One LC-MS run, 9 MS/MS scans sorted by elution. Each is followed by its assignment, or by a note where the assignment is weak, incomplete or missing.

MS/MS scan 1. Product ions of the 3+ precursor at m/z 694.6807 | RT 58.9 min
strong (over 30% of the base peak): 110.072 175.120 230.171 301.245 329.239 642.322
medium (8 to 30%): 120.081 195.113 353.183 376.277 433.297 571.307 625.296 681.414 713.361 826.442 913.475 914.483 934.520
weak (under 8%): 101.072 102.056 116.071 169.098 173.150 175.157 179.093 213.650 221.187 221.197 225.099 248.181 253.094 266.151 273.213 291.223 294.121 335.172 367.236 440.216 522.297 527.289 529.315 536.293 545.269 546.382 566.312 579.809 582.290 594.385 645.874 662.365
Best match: [TMT6plex]-VPPASPSS[Phospho]HSLAPPSGER
Conf.: 50%
Other contenders: [TMT6plex]-VPPASPS[Phospho]SHSLAPPSGER - 45%
Same sequence; the site is what is uncertain.
From protein: MAP/microtubule affinity-regulating kinase 4 (Mark4, Q8CIP4); Protein positions: 539-556; Precursor neutral mass: 2081.020 Da
Fragment matches for the leading candidate:
ion	m/z
imm. H	110.072
whole tag	230.171
b1+	329.239
y6+	642.322
a1+	301.245
y1+	175.120
y9+	913.475
y7+	713.361
y8+	826.442
b5+	681.414
int(PPAS)	353.183
y6-NH3+	625.296
b8-H3PO4+	934.520
int(PP)	195.113
b4+	594.385
y5+	545.269
imm. E	102.056
int(HS)	225.099
int(PASPS)	440.216
b9-H3PO4++	536.293
int(PPA)	266.151
b10-H3PO4++	579.809
int(PA)	169.098

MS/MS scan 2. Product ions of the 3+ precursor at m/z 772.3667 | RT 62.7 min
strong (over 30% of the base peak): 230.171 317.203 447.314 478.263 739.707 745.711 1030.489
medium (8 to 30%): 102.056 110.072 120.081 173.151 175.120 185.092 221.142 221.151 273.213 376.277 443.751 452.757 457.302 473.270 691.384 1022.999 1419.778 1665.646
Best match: [TMT6plex]-NLESGRS[Phospho]PSEEEEDAK[TMT6plex]
Conf.: 85%
Other contenders: something unlisted - 15%
From protein: Rho guanine nucleotide exchange factor 28 (Arhgef28, P97433); Protein positions: 306-321; Precursor neutral mass: 2314.078 Da; Stretches of unproven order: N1-L2, E3-R6, S7-E12, E13-D14
Fragment matches:
ion	m/z
whole tag	230.171
precursor-H3PO4+++	739.707
y2+	447.314
b7-H3PO4++	478.263
b6++	443.751
y4+	691.384
y1+	376.277
b2+	457.302
imm. E	102.056

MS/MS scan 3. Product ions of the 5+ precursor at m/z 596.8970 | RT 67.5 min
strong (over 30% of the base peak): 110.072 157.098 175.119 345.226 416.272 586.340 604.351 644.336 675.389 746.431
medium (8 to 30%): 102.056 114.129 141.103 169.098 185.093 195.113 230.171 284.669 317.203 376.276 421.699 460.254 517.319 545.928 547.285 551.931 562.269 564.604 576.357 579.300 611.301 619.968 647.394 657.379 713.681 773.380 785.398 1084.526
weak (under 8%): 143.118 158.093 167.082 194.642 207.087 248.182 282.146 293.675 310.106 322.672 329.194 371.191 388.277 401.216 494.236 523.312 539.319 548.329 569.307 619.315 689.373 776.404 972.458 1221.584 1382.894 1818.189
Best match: [TMT6plex]-SVTSAAPPS[Phospho]PATTHQHSLEEPSNGIR
Conf.: 65%
Other contenders: [TMT6plex]-SVTSAAPPSPATT[Phospho]HQHSLEEPSNGIR - 15%; [TMT6plex]-SVTSAAPPSPAT[Phospho]THQHSLEEPSNGIR - 10%; something unlisted - 10%
Same sequence; the site is what is uncertain.
From protein: A-kinase anchor protein 5 (Akap5, D3YVF0); Protein positions: 254-279; Precursor neutral mass: 2979.449 Da
Fragment matches for the leading candidate:
ion	m/z
y3+	345.226
b5+	675.389
b4+	604.351
imm. H	110.072
b4-H2O+	586.340
y1+	175.119
int(PS-CO)	157.098
b2+	416.272
b6+	746.431
b3+	517.319
whole tag	230.171
b1+	317.203
int(PS)	185.093
a5+	647.394
b5-H2O+	657.379
imm. E	102.056
int(AP-CO)	141.103
a4+	576.357
int(AP)	169.098
y10-NH3+	1084.526
y11-NH3++	611.301
int(PP)	195.113
int(PS-H2O)	167.082
y1-NH3+	158.093
y11-NH3+	1221.584
int(PATT)	371.191
a2+	388.277

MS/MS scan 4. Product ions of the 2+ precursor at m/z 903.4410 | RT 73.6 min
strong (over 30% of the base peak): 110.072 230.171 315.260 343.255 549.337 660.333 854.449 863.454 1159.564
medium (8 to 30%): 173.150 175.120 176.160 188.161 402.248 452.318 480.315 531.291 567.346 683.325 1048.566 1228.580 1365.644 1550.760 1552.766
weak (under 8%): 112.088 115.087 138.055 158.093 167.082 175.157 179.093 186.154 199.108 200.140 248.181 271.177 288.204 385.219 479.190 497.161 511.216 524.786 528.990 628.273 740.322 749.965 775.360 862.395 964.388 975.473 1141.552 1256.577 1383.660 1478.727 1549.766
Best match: [TMT6plex]-LHS[Phospho]PSLSDEENLR
Conf.: 95%
From protein: 6-pyruvoyl tetrahydrobiopterin synthase (Pts, Q9R1Z7); Protein positions: 25-37; Precursor neutral mass: 1804.867 Da; Stretches of unproven order: P4-S5
Fragment matches:
ion	m/z
whole tag	230.171
precursor-H3PO4++	854.449
y10+	1159.564
b3-H3PO4+	549.337
b1+	343.255
imm. H	110.072
y5+	660.333
a1+	315.260
y1+	175.120
y12-H3PO4++	683.325
y12-H3PO4+	1365.644
y11-H3PO4+	1228.580
b2+	480.315
y4+	531.291
b8-H3PO4+	1048.566
a2+	452.318
y3+	402.248
y10-H2O+	1141.552
y8+	975.473
imm. R-NH3	112.088
b8-H3PO4++	524.786
y6+	775.360
y3-NH3+	385.219
y7+	862.395
y1-NH3+	158.093
y2+	288.204
y2-NH3+	271.177

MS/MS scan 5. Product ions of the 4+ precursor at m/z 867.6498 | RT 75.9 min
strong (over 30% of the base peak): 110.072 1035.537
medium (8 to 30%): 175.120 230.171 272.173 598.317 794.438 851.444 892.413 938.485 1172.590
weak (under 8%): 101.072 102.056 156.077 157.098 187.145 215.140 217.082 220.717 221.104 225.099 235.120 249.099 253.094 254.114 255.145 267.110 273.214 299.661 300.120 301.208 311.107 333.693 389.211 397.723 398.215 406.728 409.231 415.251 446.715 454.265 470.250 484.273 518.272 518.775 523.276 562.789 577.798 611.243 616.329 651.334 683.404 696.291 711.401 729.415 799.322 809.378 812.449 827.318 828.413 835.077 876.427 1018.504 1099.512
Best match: [TMT6plex]-ANS[Phospho]NLTLTDTEHENTETDHPSSLQNHPR
Conf.: 99%
From protein: Teneurin-4 (Tenm4, Q3UHK6); Protein positions: 148-175; Precursor neutral mass: 3466.570 Da; Stretches of unproven order: S3-N4, T6-D18, S22-L23
Fragment matches:
ion	m/z
imm. H	110.072
y9+	1035.537
b4-H3PO4+	598.317
y2+	272.173
y8+	938.485
whole tag	230.171
y7+	851.444
y10+	1172.590
b6-H2O+	892.413
y1+	175.120
b2+	415.251
y9++ 13C	518.775
b6-H3PO4+	812.449
b3-H3PO4+	484.273
y9++	518.272
y5+	651.334
int(EH)	267.110
y3+	409.231
b5-H3PO4+	711.401
int(HP)	235.120
y4+	523.276
b5+	809.378
y2-NH3+	255.145
b1+	301.208
int(DH-CO)	225.099
int(LT)	215.140
b4+	696.291
int(EH-H2O)	249.099
y9-NH3+	1018.504
int(DH)	253.094
b14-H3PO4++	876.427
y10-H2O++	577.798
b18-H3PO4++	1099.512
int(TD)	217.082
a1+	273.214
imm. Q	101.072
int(LT-CO)	187.145
imm. E	102.056

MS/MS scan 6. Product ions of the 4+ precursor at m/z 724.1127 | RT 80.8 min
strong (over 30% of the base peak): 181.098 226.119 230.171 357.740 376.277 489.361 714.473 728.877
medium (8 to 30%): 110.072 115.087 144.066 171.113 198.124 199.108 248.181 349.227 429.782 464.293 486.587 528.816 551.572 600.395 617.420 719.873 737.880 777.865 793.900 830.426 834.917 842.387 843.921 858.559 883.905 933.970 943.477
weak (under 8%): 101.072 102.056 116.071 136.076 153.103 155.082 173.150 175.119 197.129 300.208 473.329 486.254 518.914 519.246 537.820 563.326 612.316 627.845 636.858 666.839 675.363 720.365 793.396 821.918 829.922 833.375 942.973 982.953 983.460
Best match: [TMT6plex]-K[TMT6plex]RDS[Phospho]ES[Phospho]ESDETPTVPQLK[TMT6plex]
Conf.: 60%
Other contenders: [TMT6plex]-K[TMT6plex]RDS[Phospho]ESES[Phospho]DETPTVPQLK[TMT6plex] - 30%
Same sequence; the site is what is uncertain.
From protein: H/ACA ribonucleoprotein complex subunit DKC1 (Dkc1, Q9ESX5); Protein positions: 448-465; Precursor neutral mass: 2892.422 Da
Fragment matches for the leading candidate:
ion	m/z
y4+	714.473
y2+	489.361
y1+	376.277
y4++	357.740
whole tag	230.171
int(PQ)	226.119
int(TP-H2O)	181.098
y3+	617.420
y4-NH3++	349.227
b9-H3PO4++	777.865
b3++	429.782
y3-NH3+	600.395
int(TP-CO)	171.113
int(PQ-CO)	198.124
b5-H3PO4++	528.816
int(TP)	199.108
b4-H3PO4++	464.293
b3+	858.559
b9+++	551.572
b10-H3PO4++	842.387
imm. E	102.056
imm. Q	101.072
b6-H3PO4++	612.316
int(VP)	197.129

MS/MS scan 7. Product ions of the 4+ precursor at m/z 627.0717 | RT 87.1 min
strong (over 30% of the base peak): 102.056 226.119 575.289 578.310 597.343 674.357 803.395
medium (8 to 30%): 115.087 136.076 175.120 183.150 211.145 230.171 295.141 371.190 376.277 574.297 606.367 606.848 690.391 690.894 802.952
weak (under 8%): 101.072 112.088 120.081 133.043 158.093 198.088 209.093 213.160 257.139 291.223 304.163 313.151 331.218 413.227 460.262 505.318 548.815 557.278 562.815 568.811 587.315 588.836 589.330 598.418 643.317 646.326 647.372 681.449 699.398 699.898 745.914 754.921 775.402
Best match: [TMT6plex]-TEDVEPQSVPLLARS[Phospho]PSTNR
Conf.: 95%
From protein: Receptor-type tyrosine-protein phosphatase alpha (Ptpra, P18052); Protein positions: 188-207; Precursor neutral mass: 2504.258 Da; Stretches of unproven order: P6-V9, P10-S15, P16-N19
Fragment matches:
ion	m/z
b3+	575.289
b5+	803.395
b4+	674.357
imm. E	102.056
y11-H3PO4++	597.343
int(PQ)	226.119
y5+	574.297
y1+	175.120
whole tag	230.171
int(PQS-H2O)	295.141
int(PL-CO)	183.150
int(PL)	211.145
y13-H3PO4++ 13C	690.894
y13-H3PO4++	690.391
y15-H3PO4++	802.952
b2+	460.262
a5+	775.402
b1+	331.218
y1-NH3+	158.093
y6-H3PO4+	643.317
y11++	646.326
y10-H3PO4++	548.815
imm. R-NH3	112.088
int(PQS)	313.151
b3-H2O+	557.278
imm. Q	101.072

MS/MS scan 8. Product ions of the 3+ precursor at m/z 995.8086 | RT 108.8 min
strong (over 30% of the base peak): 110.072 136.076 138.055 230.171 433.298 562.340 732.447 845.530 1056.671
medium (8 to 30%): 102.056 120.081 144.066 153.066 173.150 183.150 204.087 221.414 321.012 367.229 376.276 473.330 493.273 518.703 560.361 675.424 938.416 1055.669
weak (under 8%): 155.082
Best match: [TMT6plex]-HGS[Phospho]GADSDYENTQSGDPLLGLEGK[TMT6plex]
Conf.: 60%
Other contenders: [TMT6plex]-HGSGADS[Phospho]DYENTQSGDPLLGLEGK[TMT6plex] - 25%; something unlisted - 15%
Same sequence; the site is what is uncertain.
From protein: ARF GTPase-activating protein GIT1 (Git1, Q68FF6); Protein positions: 599-622; Precursor neutral mass: 2984.404 Da
Fragment matches for the leading candidate:
ion	m/z
whole tag	230.171
y5+	732.447
imm. Y	136.076
y2+	433.298
y3+	562.340
imm. H	110.072
y6+	845.530
y8+ 13C	1056.671
b8++	518.703
y8+	1055.669
y1+	376.276
y4+	675.424
b3-H3PO4+	493.273
b8-H3PO4+	938.416
imm. E	102.056
b1+	367.229

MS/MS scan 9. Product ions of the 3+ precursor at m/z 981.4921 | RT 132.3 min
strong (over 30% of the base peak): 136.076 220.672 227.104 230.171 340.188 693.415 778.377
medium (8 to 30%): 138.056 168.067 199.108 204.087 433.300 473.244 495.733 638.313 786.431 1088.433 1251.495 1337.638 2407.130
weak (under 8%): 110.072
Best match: [TMT6plex]-TFC[Carbamidomethyl]GT[Phospho]PDYIAPEIIAYQPYGK[TMT6plex]
Conf.: 90%
Precursor neutral mass: 2941.454 Da; Stretches of unproven order: T1-C3, G4-D7, I9-Q17, P18-Y19, G20-K21
Fragment matches:
ion	m/z
y4+	693.415
whole tag	230.171
int(PE)	227.104
imm. Y	136.076
b5-H3PO4+	778.377
int(PEI)	340.188
b10-H3PO4+	1337.638
b7+	1088.433
b8+	1251.495
b3+	638.313
y2+	433.300
int(PE-CO)	199.108

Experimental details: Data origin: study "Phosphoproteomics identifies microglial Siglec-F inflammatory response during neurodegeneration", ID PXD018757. Sampled organism(s): Mus musculus. Sample conditions: method: TMT labelled, phosphopeptide enrichment, LC-MS/MS. Digestion of the proteins employed trypsin. These are HCD spectra.